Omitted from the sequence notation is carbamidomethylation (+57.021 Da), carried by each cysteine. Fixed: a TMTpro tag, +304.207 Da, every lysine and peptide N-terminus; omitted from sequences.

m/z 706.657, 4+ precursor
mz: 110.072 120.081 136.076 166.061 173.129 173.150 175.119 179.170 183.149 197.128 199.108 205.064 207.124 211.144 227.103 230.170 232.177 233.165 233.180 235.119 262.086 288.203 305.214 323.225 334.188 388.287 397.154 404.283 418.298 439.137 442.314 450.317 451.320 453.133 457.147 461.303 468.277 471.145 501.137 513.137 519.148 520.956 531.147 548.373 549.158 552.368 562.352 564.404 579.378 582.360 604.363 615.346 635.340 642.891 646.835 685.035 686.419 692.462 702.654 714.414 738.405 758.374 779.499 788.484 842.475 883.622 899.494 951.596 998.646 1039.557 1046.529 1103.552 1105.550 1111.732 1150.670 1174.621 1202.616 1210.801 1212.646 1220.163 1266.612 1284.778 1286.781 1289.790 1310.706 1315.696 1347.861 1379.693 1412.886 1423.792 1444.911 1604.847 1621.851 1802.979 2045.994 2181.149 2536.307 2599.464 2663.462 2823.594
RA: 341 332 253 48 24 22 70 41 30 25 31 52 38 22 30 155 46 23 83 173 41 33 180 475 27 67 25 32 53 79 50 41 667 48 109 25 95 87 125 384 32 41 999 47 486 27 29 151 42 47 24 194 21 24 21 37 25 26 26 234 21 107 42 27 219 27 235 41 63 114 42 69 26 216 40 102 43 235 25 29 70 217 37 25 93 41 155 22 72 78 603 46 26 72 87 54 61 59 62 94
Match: YFVQGM(ox)GYIPHVLDKK
Estimated confidence: very strong, 99%
Mods: oxidation on M6
Cleavages seen: 15 of 15
Protein match: Protein NDRG2 (NDRG2, A0A9F2R6K6)
Residues: 311-326
Fragment ions:
mz,ion
110.072,H immonium
120.081,F immonium
136.076,Y immonium
262.086,internal-GM(ox)G
305.214,cleaved tag
334.188,internal-PHV
442.314,y2^2
451.320,y1
468.277,b1
615.346,b2
686.419,a3
714.414,b3
779.499,y8^2
842.475,b4
883.622,y2
899.494,b5
998.646,y3
1039.557,b7-CH4SO
1046.529,b6
1103.552,b7
1111.732,y4
1202.616,b8-CH4SO
1210.801,y5
1266.612,b8
1315.696,b9-CH4SO
1347.861,y6
1379.693,b9
1444.911,y7
2823.594,precursor

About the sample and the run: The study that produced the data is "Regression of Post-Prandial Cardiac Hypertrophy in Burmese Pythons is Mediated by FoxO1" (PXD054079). This one is from Python bivittatus. enzyme=trypsin. Instrument: Q Exactive HF-X. Processing: isotope clusters collapsed and converted to charge 1; other peaks left as measured.